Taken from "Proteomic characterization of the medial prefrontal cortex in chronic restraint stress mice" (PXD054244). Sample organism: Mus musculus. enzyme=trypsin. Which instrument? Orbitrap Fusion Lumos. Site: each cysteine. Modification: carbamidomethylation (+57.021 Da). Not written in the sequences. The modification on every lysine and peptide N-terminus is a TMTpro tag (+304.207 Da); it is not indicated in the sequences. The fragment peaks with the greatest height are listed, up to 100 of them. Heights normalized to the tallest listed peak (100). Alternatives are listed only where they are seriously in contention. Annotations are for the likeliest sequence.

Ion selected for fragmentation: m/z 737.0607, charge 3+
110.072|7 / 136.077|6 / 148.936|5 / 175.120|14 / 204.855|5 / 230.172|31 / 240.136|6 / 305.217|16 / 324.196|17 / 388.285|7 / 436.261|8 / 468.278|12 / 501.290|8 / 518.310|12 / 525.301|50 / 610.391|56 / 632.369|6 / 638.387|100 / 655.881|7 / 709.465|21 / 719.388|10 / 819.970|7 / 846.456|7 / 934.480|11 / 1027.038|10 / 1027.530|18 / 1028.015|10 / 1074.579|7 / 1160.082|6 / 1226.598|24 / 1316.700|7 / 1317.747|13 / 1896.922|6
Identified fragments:
  136.08 Imm-Y
  175.12 y1
  305.22 tag ion
  436.26 b1
  501.29 y4-NH3
  518.31 y4
  719.39 y6
  934.48 y8
  1226.60 y10
ID: MKDYESQSNPVFR
ID confidence: 99%
Alternatives: -
Formula: C85[13C]14H155N21[15N]4O29S; Monoisotopic mass: 2208.1494 Da; Error: +4.9 ppm; Explained intensity: 20%; Bonds covered: 6 of 12; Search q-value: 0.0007; Precursor neutral mass: 2208.160 Da; Order taken from the database: K2-D3, Y4-E5, S6-Q7, S8-N9, P10-F12